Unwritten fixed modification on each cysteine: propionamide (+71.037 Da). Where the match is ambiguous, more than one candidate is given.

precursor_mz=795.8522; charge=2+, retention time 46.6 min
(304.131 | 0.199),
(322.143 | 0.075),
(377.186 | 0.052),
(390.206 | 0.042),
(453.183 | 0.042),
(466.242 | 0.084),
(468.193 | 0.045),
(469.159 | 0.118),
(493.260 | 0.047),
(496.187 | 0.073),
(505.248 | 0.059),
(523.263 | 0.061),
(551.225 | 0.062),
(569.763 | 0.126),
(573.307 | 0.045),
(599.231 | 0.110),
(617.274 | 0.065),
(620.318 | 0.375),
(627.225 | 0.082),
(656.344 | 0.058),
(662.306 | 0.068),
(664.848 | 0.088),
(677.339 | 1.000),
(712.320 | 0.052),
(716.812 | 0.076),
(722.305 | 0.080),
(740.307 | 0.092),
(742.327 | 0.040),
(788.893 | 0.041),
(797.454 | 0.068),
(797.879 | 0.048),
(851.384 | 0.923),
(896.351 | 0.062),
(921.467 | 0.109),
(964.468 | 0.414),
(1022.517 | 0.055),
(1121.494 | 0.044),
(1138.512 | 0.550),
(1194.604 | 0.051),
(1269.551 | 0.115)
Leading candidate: GTYMCICGPGYQR (almost certain)
Elemental formula: C67H103N19O20S3; Calculated mass: 1589.6789 Da; Bond coverage: 9 of 12; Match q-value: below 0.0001; Protein match: Fibrillin-1 (FBN1, P35555); Organism: Homo sapiens; Precursor neutral mass: 1589.690 Da; Termini: one end was not made by the enzyme
Peak assignments:
(304.131 | 0.199) (b3-H2O),
(322.143 | 0.075) (b3),
(377.186 | 0.052) (unknown),
(390.206 | 0.042) (unknown),
(453.183 | 0.042) (b4),
(466.242 | 0.084) (y3),
(468.193 | 0.045) (unknown),
(469.159 | 0.118) (internal YMC),
(493.260 | 0.047) (unknown),
(496.187 | 0.073) (unknown),
(505.248 | 0.059) (unknown),
(523.263 | 0.061) (y4),
(551.225 | 0.062) (unknown),
(569.763 | 0.126) (y9^2),
(573.307 | 0.045) (unknown),
(599.231 | 0.110) (a5),
(617.274 | 0.065) (unknown),
(620.318 | 0.375) (y5),
(627.225 | 0.082) (b5),
(656.344 | 0.058) (unknown),
(662.306 | 0.068) (unknown),
(664.848 | 0.088) (unknown),
(677.339 | 1.000) (y6),
(712.320 | 0.052) (a6),
(716.812 | 0.076) (y11^2),
(722.305 | 0.080) (b6-H2O),
(740.307 | 0.092) (b6),
(742.327 | 0.040) (unknown),
(788.893 | 0.041) (unknown),
(797.454 | 0.068) (unknown),
(797.879 | 0.048) (unknown),
(851.384 | 0.923) (y7),
(896.351 | 0.062) (b7-H2O),
(921.467 | 0.109) (unknown),
(964.468 | 0.414) (y8),
(1022.517 | 0.055) (unknown),
(1121.494 | 0.044) (y9-NH3),
(1138.512 | 0.550) (y9),
(1194.604 | 0.051) (unknown),
(1269.551 | 0.115) (y10)

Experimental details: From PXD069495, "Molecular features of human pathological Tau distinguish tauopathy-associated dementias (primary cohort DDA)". The sample comes from Homo sapiens. Conditions of this sample: material: cerebral cortex; clinical group: Alzheimer disease; extract: sarkosyl-insoluble fraction. Peptides were produced with trypsin as the protease. Mass spectrometer: timsTOF Pro.